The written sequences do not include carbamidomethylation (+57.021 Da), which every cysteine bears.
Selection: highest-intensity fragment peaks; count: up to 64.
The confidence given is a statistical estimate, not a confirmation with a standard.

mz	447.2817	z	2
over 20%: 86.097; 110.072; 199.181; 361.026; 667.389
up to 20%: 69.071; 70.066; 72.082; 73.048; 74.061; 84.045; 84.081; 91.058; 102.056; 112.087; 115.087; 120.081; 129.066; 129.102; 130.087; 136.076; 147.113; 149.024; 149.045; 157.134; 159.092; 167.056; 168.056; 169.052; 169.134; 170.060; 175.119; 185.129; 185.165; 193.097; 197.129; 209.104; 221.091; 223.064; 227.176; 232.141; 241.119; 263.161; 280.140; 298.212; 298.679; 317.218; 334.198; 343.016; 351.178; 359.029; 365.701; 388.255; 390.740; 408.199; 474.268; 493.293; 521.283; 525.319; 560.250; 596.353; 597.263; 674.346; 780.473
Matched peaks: 84.081 = imm(K-NH3), 86.097 = imm(L/I), 110.072 = imm(H), 129.066 = internal AG, 129.102 = y1-H2O, 130.087 = y1-NH3, 147.113 = y1, 157.134 = internal LA-CO, 185.129 = internal LA, 199.181 = a2, 209.104 = internal AH, 227.176 = b2, 263.161 = y5²⁺, 280.140 = internal AAH, 298.212 = b3, 298.679 = y6²⁺, 317.218 = y3, 334.198 = y7²⁺, 351.178 = internal AAHA, 388.255 = y4, 390.740 = y8²⁺, 525.319 = y5, 596.353 = y6, 667.389 = y7, 780.473 = y8
Top hit: ILAAHAGLK (near certain, 99%)
Error: -0.7 ppm
Intensity explained: 59%
Bonds covered: 7 of 8
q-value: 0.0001
Observed mass: 892.549 Da

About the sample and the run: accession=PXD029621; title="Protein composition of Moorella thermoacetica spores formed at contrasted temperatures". Sample origin: Moorella thermoacetica ATCC 39073. Sample details: strain: ATCC 39073; material: spores; treatment: sporulation at 55 °C; medium: meat liver agar; extract: total spore protein extract. The protease here was trypsin. Instrument = Exactive Plus; fragmentation = HCD.